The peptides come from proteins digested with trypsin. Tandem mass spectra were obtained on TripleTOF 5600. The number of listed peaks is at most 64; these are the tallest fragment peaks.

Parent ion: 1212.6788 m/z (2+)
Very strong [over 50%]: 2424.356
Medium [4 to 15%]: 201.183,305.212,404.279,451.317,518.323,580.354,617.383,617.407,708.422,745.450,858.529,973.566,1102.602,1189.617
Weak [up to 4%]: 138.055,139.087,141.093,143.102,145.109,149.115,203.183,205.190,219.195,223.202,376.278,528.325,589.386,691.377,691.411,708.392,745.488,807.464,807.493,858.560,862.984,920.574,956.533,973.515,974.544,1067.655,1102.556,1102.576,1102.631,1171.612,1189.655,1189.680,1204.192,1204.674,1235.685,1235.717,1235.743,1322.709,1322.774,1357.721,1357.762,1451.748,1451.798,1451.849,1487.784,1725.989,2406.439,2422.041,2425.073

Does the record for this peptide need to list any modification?
Yes. The peptide carries the following: an iTRAQ 8-plex tag on the N-terminus and an iTRAQ 8-plex tag on K16.

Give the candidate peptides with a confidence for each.
(itraq8)-VNVQLDESPAFLVQEK(itraq8)
Probability correct: 0.99

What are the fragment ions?
305.212 tag ion | 404.279 b1+ | 451.317 y1+ | 518.323 b2+ | 580.354 y2+ | 617.383 b3+ | 708.422 y3+ | 745.450 b4+ | 807.493 y4+ | 858.529 b5+ | 920.574 y5+ | 956.533 b6-NH3+ | 973.566 b6+ | 1067.655 y6+ | 1102.602 b7+ | 1171.612 b8-H2O+ | 1189.655 b8+ | 1204.192 precursor-NH3++ | 1235.743 y8+ | 1322.774 y9+ | 1357.721 b10+ | 1451.798 y10+ | 1487.784 b11-NH3+ | 2424.356 precursor+